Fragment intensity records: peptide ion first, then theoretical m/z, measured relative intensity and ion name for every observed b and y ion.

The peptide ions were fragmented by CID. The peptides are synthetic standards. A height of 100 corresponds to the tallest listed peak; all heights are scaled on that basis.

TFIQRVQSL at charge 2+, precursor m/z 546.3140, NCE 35
219.134 56 y2
249.123 50 b2
347.193 17 y3
362.207 16 b3
365.714 10 y6++
422.256 47 y7++
437.251 26 b7++
446.261 10 y4
480.767 59 b8++
490.266 10 b4
495.790 8 y8++
602.362 28 y5
646.367 21 b5
730.421 57 y6
745.436 49 b6
843.505 77 y7
873.494 100 b7
960.526 7 b8

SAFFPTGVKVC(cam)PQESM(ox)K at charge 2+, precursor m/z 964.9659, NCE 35
735.334 36 y6
738.863 100 y13++
807.404 18 b8
812.397 55 y14++
885.931 36 y15++
891.913 9 b16++
895.365 36 y7
921.450 18 y16++
935.499 18 b9
994.433 18 y8
1034.567 36 b10
1122.528 45 y9
1194.598 36 b11
1278.618 9 y11
1476.719 55 y13
1548.752 18 b14